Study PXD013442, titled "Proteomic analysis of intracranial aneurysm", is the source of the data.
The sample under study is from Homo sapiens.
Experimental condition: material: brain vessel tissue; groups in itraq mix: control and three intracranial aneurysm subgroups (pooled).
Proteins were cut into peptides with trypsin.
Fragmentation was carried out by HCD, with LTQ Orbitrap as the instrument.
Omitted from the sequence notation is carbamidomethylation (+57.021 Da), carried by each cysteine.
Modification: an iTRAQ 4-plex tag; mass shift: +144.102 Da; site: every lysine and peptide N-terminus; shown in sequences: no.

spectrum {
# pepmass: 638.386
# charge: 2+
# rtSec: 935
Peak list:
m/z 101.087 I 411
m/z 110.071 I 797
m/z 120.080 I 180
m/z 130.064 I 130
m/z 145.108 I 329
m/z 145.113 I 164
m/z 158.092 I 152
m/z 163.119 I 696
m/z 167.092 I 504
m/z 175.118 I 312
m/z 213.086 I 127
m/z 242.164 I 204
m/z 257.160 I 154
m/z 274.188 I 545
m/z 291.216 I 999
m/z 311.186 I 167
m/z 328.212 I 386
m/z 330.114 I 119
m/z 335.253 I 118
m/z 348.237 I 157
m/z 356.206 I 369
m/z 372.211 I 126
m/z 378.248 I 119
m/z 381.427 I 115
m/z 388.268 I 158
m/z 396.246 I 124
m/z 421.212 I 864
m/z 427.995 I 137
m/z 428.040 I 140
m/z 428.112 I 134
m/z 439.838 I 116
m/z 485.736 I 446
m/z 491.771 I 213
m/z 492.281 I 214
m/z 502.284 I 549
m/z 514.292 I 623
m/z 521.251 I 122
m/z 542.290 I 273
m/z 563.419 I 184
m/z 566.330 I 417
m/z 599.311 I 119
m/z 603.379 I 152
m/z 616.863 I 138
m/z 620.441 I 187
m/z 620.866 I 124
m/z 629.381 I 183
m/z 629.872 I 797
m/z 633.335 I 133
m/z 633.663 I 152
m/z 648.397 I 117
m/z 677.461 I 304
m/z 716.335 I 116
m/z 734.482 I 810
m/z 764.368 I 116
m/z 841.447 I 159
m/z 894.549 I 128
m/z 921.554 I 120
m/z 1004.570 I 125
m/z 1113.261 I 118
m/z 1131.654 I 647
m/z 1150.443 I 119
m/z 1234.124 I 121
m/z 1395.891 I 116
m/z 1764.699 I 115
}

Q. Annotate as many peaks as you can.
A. 242.164 (b1) | 274.188 (y1-NH3) | 291.216 (y1) | 328.212 (a2) | 356.206 (b2) | 514.292 (a3) | 542.290 (b3) | 563.419 (y2) | 599.311 (b4) | 620.441 (y3) | 629.381 (precursor-H2O++) | 629.872 (precursor-NH3++) | 677.461 (y4) | 734.482 (y5)

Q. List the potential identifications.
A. PNWGGGKK
How sure: probable, 90%

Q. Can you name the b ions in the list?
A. b1, b2, b3 and b4.